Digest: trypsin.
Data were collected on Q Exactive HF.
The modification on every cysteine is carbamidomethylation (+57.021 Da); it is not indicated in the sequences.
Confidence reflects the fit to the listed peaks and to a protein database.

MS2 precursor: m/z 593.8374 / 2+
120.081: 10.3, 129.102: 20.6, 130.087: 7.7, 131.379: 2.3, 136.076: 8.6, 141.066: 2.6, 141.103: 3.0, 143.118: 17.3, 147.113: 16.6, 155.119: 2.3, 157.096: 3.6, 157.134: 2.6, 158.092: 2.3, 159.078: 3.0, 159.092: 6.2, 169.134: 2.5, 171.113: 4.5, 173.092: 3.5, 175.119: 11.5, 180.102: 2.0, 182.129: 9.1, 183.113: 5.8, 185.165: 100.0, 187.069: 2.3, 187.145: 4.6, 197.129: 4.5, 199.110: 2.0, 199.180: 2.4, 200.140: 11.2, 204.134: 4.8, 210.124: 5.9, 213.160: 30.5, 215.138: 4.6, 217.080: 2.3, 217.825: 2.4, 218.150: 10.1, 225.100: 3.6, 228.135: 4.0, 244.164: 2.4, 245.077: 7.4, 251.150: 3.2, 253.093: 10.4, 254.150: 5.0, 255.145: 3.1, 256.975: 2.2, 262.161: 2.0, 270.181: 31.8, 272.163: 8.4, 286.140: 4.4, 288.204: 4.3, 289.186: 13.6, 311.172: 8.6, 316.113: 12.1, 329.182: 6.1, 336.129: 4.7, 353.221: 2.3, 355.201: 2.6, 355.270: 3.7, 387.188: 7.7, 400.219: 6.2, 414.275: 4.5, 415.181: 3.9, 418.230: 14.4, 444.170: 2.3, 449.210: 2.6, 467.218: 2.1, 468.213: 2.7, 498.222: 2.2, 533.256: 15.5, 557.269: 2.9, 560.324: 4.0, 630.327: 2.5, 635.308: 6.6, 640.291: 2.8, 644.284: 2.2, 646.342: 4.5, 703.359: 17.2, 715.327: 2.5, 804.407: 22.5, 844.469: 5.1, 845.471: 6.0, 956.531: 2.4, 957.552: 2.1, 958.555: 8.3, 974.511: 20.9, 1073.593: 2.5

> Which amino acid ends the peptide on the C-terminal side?
It is lysine (K).

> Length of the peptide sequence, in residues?
Its length is 12 residues.

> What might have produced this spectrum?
{"LVGLTGIDEAAK": 0.99}

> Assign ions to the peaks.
[(129.10, "y(1)-H2O"), (130.09, "y(1)-NH3"), (141.07, "int(TG-H2O)"), (143.12, "int(GL-CO)"), (147.11, "y(1)"), (157.10, "int(VG)"), (159.08, "int(TG)"), (171.11, "int(GL)"), (185.17, "a(2)"), (187.15, "int(LT-CO)"), (197.13, "int(LT-H2O)"), (200.14, "y(2)-H2O"), (213.16, "b(2)"), (215.14, "int(LT)"), (217.08, "int(DE-CO)"), (218.15, "y(2)"), (245.08, "int(DE)"), (270.18, "b(3)"), (272.16, "y(3)-NH3"), (286.14, "int(GID)"), (289.19, "y(3)"), (316.11, "int(DEA)"), (329.18, "int(GLTG)"), (387.19, "int(TGID)"), (400.22, "y(4)-H2O"), (415.18, "int(GIDE)"), (418.23, "y(4)"), (533.26, "y(5)"), (646.34, "y(6)"), (703.36, "y(7)"), (804.41, "y(8)"), (974.51, "y(10)"), (1073.59, "y(11)")]

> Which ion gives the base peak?
That peak, m/z 185.165, is a(2): the first 2 residues (LV), charge 1+, minus CO.

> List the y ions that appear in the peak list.
y1, y2, y3, y4, y5, y6, y7, y8, y10 and y11.

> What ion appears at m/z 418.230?
The ion y(4) gives the peak at m/z 418.230; it corresponds to the last 4 residues (EAAK), charge 1+.

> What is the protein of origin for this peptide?
Bifunctional protein HldE (hldE, B4EW46, Proteus mirabilis), residues 69 to 80.